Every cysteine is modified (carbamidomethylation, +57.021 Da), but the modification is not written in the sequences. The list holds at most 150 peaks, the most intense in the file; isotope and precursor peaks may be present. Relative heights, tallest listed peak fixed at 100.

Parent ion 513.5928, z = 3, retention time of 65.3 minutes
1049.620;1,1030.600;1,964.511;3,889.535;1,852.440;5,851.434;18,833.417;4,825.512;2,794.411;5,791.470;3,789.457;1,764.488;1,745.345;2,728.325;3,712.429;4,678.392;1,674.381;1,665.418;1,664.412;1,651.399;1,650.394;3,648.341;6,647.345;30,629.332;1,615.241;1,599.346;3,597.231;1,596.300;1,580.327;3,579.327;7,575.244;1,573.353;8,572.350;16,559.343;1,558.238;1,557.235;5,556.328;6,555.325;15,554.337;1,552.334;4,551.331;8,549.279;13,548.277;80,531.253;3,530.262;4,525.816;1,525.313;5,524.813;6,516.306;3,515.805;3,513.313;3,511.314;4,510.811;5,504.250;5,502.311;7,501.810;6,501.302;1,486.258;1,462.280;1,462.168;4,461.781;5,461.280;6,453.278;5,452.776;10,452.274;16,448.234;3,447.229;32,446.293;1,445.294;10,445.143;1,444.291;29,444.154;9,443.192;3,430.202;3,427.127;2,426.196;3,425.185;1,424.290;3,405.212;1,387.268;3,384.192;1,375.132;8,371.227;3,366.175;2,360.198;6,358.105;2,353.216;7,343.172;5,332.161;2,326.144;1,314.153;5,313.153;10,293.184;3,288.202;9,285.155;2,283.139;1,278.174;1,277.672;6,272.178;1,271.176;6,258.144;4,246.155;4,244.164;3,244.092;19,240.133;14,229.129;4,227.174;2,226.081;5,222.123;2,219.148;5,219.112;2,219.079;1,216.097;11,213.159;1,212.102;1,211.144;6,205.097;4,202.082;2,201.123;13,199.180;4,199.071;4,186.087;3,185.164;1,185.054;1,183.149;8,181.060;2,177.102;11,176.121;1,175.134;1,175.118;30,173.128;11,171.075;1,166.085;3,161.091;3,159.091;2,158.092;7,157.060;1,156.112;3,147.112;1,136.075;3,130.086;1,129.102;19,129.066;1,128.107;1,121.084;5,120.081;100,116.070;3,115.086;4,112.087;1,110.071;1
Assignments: 175.12 y1 +R, 246.16 y2 +A, 360.20 y3 +N, 447.23 y4 +S, 548.28 y5 +T, 647.35 y6 +V, 794.41 y7 +F, 851.43 y8 +G, 964.51 y9 +I, 244.09 b2 +NE, 375.13 b3 +M, 462.17 b4 +S, 575.24 b5 +L, 745.35 b7 +IG, 158.09 y1-NH3, 229.13 y2-NH3, 343.17 y3-NH3, 430.20 y4-NH3, 530.26 y5-H2O, 531.25 y5-NH3, 629.33 y6-H2O, 833.42 y8-H2O, 226.08 b2-H2O, 358.11 b3-NH3, 444.15 b4-H2O, 557.24 b5-H2O, 728.33 b7-NH3, 216.10 a2, 173.13 int SL-CO, 177.10 int GF-CO, 186.09 int NA, 199.18 int LI-CO, 201.12 int SL, 202.08 int SN, 205.10 int GF, 219.08 int MS, 227.17 int LI, 314.15 int MSL-H2O, 332.16 int MSL, 371.23 int SLIG, 405.21 int GFVT, 112.09 R-NH3 immonium, 120.08 F immonium, 121.08 F immonium 13C, 176.12 y1 13C, 448.23 y4 13C, 549.28 y5 13C, 558.24 b5-H2O 13C, 852.44 y8 13C
Top hit: NEMSLIGFVTSNAR
Assignment confidence: 0.99
Modifications: none; Observed mass: 1537.757 Da; Order taken from the database: N1-E2

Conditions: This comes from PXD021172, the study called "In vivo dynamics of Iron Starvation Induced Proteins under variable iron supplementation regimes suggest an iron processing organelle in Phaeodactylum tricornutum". Derived from Phaeodactylum tricornutum. Recorded for this sample: material: cells. Proteolysis: trypsin. Instrument: Q Exactive Plus.